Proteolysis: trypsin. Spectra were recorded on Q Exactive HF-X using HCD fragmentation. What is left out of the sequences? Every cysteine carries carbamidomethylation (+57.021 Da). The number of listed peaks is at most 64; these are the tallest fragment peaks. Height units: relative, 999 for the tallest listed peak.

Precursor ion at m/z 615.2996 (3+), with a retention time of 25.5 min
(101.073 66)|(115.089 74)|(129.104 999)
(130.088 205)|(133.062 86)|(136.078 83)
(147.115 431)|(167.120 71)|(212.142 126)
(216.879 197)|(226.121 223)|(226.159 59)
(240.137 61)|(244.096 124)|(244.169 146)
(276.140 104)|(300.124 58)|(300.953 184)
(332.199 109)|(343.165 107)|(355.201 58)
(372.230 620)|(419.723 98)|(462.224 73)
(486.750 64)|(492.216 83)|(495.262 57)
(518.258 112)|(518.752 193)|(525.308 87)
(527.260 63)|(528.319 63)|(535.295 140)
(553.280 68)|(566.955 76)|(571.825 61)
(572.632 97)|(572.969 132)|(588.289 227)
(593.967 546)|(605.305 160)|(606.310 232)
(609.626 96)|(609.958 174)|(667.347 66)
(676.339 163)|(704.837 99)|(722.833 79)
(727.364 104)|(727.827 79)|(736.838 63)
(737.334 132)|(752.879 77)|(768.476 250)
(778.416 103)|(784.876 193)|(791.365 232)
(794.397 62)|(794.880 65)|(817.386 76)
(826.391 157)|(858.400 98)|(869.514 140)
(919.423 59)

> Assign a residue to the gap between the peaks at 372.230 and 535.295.
The separation is 163.065, consistent with tyrosine (Y) at residue mass 163.063.

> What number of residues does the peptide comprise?
15 residues in total.

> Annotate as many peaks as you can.
y1 147.115 | y3 372.230 | y4 535.295 | y5^2+ 332.199 | y6 778.416 | y8^2+ 527.260 | y13^2+ 784.876 | y14^2+ 858.400 | b2 276.140 | b4 492.216 | b5 605.305 | b6 676.339 | b7 791.365 | b8 919.423 | b12^2+ 736.838 | y1-H2O 129.104 | y1-NH3 130.088 | y3-NH3 355.201 | y4-NH3 518.258 | y8-CH4SO^2+ 495.262 | y8-NH3^2+ 518.752 | y13-CH4SO^2+ 752.879 | y14-CH4SO^2+ 826.391 | b2-CH4SO 212.142 | b5-NH3 588.289 | b12-H2O^2+ 727.827 | precursor-CH4SO^3+ 593.967 | precursor-NH3^3+ 609.626 | imm(Q) 101.073 | imm(Y) 136.078 | precursor-NH3^3+ 13C 609.958

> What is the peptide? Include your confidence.
KM[+15.9949]SELADQM[+15.9949]DKYPQK
Match confidence: almost certain

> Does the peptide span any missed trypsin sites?
2 skipped, after K1 and K11.

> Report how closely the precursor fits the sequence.
Using the theoretical m/z of 615.2903, one obtains an error of +15.1 ppm.